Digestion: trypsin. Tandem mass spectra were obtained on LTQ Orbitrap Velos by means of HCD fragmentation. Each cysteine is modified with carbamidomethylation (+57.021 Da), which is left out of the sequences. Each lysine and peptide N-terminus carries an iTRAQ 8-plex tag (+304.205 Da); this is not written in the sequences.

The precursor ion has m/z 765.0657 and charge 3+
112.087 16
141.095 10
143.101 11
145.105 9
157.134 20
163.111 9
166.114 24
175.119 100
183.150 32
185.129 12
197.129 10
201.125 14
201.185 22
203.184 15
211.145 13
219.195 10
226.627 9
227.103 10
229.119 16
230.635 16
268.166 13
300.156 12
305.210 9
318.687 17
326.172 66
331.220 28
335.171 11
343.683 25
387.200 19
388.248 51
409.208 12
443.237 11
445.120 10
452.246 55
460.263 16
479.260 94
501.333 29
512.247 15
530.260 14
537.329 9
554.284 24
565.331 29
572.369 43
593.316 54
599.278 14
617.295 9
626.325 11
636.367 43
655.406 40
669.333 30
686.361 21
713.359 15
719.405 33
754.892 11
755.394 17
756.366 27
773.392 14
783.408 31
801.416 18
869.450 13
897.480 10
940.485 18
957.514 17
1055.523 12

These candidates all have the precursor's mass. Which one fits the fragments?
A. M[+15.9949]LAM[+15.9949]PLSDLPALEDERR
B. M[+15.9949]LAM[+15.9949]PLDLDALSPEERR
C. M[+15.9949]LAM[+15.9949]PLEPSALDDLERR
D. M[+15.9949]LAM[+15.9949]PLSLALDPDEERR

Choose B, M[+15.9949]LAM[+15.9949]PLDLDALSPEERR. The number of matched b and y ions is 10 for A, 16 for B, 9 for C and 10 for D.

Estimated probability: 0.99
Annotated peaks: y1 = 175.119, y2 = 331.220, y2^2+ = 166.114, y3 = 460.263, y3^2+ = 230.635, y5 = 686.361, y5^2+ = 343.683, y6 = 773.392, y6^2+ = 387.200, y8 = 957.514, y8^2+ = 479.260, y10^2+ = 593.316, b1 = 452.246, b2 = 565.331, b3 = 636.367, b4 = 783.408, y3-NH3 = 443.237, y5-NH3 = 669.333, y5-NH3^2+ = 335.171, y6-NH3 = 756.366, y7-NH3 = 869.450, y8-NH3 = 940.485, y9-NH3 = 1055.523, b2-CH4SO = 501.333, b3-CH4SO = 572.369, b4-CH4SO = 719.405, internal-LA-CO = 157.134, internal-PL-CO = 183.150, internal-LA = 185.129, internal-LS = 201.125, internal-PL = 211.145, internal-PE = 227.103, internal-LD = 229.119, internal-LDA = 300.156, internal-PLD = 326.172, internal-PEER = 512.247, internal-PLDLD = 554.284, immonium R-NH3 = 112.087, intact tag = 305.210